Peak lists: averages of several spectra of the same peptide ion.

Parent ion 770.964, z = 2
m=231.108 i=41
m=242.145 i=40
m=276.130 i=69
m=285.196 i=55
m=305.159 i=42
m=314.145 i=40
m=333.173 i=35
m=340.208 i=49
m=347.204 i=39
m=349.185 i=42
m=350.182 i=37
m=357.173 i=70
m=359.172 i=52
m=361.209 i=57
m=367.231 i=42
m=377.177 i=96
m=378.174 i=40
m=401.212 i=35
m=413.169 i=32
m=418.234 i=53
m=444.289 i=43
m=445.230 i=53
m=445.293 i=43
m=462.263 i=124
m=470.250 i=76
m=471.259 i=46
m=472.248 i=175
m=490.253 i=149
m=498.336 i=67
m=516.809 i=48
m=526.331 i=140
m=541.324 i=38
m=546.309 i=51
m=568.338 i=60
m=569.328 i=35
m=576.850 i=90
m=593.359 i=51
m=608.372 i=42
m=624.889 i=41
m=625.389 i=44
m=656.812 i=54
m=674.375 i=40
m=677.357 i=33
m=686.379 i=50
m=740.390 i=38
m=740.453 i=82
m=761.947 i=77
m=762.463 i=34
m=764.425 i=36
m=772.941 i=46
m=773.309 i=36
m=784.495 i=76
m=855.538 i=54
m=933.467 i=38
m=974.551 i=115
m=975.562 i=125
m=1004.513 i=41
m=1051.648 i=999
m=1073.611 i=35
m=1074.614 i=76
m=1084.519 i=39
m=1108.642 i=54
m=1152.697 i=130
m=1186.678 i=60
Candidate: AGFLTPVANLLGLVR 90%
Formula: C72H121N19O18 | Calculated monoisotopic mass: 1539.9137 Da | Bond coverage: 6 of 14
Fragment ions: y4 (444.29) | y7 (784.50) | y8 (855.54) | y10 (1051.65) | y10++ (526.33) | y11 (1152.70) | y11++ (576.85) | b3 (276.13) | b5 (490.25) | b7 (686.38) | y11-NH3++ (568.34) | y12-NH3++ (624.89) | b5-H2O (472.25) | a5 (462.26) | parent-H2O++ (761.95) | internal-PVANLL (608.37) | y12-NH3++ iso1 (625.39)

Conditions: Organism of origin: Zea mays. How were the ions fragmented? By CID.